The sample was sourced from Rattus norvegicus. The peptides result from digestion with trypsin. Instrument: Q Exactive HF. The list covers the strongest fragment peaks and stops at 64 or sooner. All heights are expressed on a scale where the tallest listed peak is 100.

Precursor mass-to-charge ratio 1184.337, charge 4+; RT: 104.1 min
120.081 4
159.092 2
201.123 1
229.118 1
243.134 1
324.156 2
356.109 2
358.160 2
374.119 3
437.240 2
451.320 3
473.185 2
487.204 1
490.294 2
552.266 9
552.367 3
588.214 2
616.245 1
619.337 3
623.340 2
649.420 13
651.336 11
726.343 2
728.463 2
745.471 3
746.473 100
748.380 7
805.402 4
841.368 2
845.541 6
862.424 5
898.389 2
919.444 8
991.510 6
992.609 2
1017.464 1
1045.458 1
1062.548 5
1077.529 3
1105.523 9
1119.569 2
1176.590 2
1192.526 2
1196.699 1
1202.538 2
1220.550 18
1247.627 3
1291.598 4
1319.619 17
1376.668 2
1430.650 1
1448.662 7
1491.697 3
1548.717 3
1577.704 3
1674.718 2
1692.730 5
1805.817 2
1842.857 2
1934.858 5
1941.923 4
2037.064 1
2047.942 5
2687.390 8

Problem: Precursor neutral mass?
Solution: Take the m/z, subtract 1.00728, multiply what remains by 4, and you get 4733.319 Da.

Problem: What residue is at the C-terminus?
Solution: K (lysine).

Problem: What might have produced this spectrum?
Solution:
1. (tmtpro)-GQEEGGGWDVEEDLELPPELDVPSGVAGGAEDGFFVPPTK(tmtpro) (prob. 99%)

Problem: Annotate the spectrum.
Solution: y1 at 451.320 | y2 at 552.367 | y3 at 649.420 | y4 at 746.473 | y5 at 845.541 | y6 at 992.609 | y8 at 1196.699 | y18 at 2037.064 | y24 at 2687.390 | b2 at 490.294 | b3 at 619.337 | b4 at 748.380 | b5 at 805.402 | b6 at 862.424 | b7 at 919.444 | b8 at 1105.523 | b9 at 1220.550 | b10 at 1319.619 | b11 at 1448.662 | b12 at 1577.704 | b13 at 1692.730 | b14 at 1805.817 | b15 at 1934.858 | b16 at 2047.942 | y4-H2O at 728.463 | b9-H2O at 1202.538 | b11-H2O at 1430.650 | b13-H2O at 1674.718 | a8 at 1077.529 | int. VE-CO at 201.123 | int. VE at 229.118 | int. LE at 243.134 | int. PPE at 324.156 | int. EED-H2O at 356.109 | int. VEE at 358.160 | int. EED at 374.119 | int. ELPP at 437.240 | int. DVEE at 473.185 | int. EEDL at 487.204 | int. PPELD at 552.266 | int. PPELDV at 651.336 | imm F at 120.081 | imm W at 159.092

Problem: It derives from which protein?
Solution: Coatomer subunit alpha (Copa, G3V6T1), residues 876 to 915.

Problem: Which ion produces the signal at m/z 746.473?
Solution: Identity of m/z 746.473: y4 - the last 4 residues (PPTK), charge 1+.

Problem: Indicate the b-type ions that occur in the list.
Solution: b2, b3, b4, b5, b6, b7, b8, b9, b10, b11, b12, b13, b14, b15 and b16.

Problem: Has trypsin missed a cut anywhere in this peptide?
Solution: No.